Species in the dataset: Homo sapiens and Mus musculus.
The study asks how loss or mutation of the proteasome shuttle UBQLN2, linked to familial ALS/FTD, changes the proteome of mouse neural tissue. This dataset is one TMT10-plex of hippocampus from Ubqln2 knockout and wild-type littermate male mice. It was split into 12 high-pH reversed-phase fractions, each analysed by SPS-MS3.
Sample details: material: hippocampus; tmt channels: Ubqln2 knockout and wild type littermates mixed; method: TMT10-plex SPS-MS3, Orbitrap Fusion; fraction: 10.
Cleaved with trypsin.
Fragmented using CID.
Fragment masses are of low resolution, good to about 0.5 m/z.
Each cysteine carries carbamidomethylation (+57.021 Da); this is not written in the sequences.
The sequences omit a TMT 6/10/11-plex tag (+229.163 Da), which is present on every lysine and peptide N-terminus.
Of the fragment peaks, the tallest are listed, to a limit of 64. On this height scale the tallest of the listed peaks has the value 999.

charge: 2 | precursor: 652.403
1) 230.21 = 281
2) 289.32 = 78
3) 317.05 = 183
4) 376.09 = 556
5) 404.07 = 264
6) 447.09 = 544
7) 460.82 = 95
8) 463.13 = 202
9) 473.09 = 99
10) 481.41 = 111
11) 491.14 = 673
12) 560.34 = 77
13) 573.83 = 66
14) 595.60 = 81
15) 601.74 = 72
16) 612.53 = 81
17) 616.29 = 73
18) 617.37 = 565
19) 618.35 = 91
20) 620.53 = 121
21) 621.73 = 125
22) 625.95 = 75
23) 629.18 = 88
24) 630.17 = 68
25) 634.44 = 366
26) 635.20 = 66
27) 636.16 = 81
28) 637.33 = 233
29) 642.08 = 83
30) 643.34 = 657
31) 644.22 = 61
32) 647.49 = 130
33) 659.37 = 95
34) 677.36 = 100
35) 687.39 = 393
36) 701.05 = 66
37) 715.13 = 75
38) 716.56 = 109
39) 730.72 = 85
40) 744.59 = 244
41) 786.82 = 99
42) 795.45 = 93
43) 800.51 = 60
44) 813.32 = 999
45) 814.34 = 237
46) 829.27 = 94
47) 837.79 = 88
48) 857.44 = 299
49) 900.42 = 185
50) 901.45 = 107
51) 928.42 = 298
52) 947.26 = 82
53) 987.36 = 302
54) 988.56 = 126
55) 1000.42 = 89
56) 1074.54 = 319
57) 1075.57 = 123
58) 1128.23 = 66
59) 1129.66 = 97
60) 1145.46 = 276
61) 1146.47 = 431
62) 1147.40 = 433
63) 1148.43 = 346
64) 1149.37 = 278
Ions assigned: 289.32 is a1 | 317.05 is b1 | 376.09 is y1 or a2 | 404.07 is b2 | 447.09 is y2 | 463.13 is a3 | 473.09 is b3-H2O | 491.14 is b3 | 560.34 is y3 | 617.37 is y4 | 618.35 is y4 iso1 | 643.34 is precursor-H2O++ | 687.39 is b5 | 716.56 is y5 | 813.32 is y6 | 814.34 is y6 iso1 | 857.44 is b7 | 900.42 is y7 | 901.45 is y7 iso1 | 928.42 is b8 | 987.36 is y8 | 988.56 is y8 iso1
Rank 1: SSSPVGLAK
Posterior probability: 0.99
Monoisotopic mass: 1302.7913 Da
Explained intensity: 54%
Bonds covered: 8 of 8
Measured neutral mass: 1302.791 Da
Order not fixed by the main ion series: none